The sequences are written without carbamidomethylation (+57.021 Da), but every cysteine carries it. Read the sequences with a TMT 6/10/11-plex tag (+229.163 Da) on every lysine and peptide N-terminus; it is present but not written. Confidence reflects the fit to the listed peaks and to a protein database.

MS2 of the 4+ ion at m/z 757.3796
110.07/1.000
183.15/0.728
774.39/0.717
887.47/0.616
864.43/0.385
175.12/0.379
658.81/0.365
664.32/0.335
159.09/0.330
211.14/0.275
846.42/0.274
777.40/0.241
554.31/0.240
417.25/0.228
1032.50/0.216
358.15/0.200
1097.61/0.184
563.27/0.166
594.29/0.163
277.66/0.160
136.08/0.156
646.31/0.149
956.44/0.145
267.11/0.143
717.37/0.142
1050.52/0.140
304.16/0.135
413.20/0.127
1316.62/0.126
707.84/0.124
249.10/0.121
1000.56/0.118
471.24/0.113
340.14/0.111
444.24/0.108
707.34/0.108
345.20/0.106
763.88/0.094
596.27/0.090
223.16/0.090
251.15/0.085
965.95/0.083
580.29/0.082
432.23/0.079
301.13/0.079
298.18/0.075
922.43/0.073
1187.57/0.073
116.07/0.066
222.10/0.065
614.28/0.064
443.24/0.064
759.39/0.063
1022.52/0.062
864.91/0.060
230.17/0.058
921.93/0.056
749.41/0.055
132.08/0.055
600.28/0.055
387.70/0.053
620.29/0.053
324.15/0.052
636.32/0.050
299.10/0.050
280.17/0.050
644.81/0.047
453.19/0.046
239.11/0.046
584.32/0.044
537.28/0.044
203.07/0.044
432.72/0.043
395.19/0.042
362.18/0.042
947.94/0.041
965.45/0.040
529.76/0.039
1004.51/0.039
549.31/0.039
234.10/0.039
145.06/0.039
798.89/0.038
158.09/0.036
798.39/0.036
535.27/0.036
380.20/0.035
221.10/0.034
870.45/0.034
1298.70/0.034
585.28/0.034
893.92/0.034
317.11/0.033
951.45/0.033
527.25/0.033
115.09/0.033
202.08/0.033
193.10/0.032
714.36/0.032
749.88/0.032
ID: DSMTISWHEPLSDGGSPILGYHIER (very strong, 99%)
Chemical formula: C131[13C]4H205N34[15N]O42S
Bonds covered: 22 of 24
Taxon: Mus musculus
Measured neutral mass: 3025.489 Da
Ions assigned: y1 at 175.12, y2 at 304.16, y3 at 417.25, y4 at 554.31, y4++ at 277.66, y5 at 717.37, y6 at 774.39, y6++ at 387.70, y7 at 887.47, y7++ at 444.24, y8 at 1000.56, y9 at 1097.61, y9++ at 549.31, y12 at 1298.70, b1 at 345.20, b2 at 432.23, b3 at 563.27, b4 at 664.32, b5 at 777.40, b6 at 864.43, b7 at 1050.52, b8 at 1187.57, b8++ at 594.29, b9 at 1316.62, b9++ at 658.81, b10++ at 707.34, b11++ at 763.88, b13++ at 864.91, b15++ at 921.93, b16++ at 965.45, y1-NH3 at 158.09, y4-NH3 at 537.28, y7-NH3 at 870.45, b4-H2O at 646.31, b5-H2O at 759.39, b6-H2O at 846.42, b7-H2O at 1032.50, b8-H2O++ at 585.28, b12-H2O++ at 798.39, b16-H2O++ at 956.44, a3 at 535.27, a4 at 636.32, a5 at 749.41, a7 at 1022.52, internal-GS at 145.06, internal-PL-CO at 183.15, internal-GGS at 202.08, internal-SD at 203.07, internal-PL at 211.14, internal-HI-CO at 223.16, internal-HE-CO at 239.11, internal-HE-H2O at 249.10, internal-HI at 251.15, internal-HE at 267.11, internal-PLS-H2O at 280.17, internal-PLS at 298.18, internal-YH at 301.13, internal-SDGG at 317.11, internal-WH at 324.15, internal-GYH at 358.15, internal-PLSD at 413.20, internal-WHE at 453.19, internal-LGYH at 471.24, internal-PLSDGG at 527.25, imm H at 110.07, imm Y at 136.08, imm W at 159.09, cleaved tag at 230.17, b10++ M+1 at 707.84, b12-H2O++ M+1 at 798.89, b15++ M+1 at 922.43, b16++ M+1 at 965.95

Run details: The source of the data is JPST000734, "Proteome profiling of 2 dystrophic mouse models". Organism(s): Mus musculus. Proteome profiling of tibialis anterior muscle from wild-type C57BL/6 mice and two dystrophin-deficient Duchenne muscular dystrophy models (mdx and mdx52) at three ages, with three mice per group. Each age was analysed as one TMT10 set containing all three genotypes, then fractionated by peptide isoelectric focusing. Sample conditions: strain: C57BL/6 background; material: tibialis anterior muscle; health: mixed: healthy and Duchenne muscular dystrophy models; time: 80 weeks of age; multiplexed genotypes: wild type, mdx, mdx52 (3 mice each); fraction: IEF fraction 57. The digesting enzyme was trypsin. MS/MS on Q Exactive, fragmentation by HCD.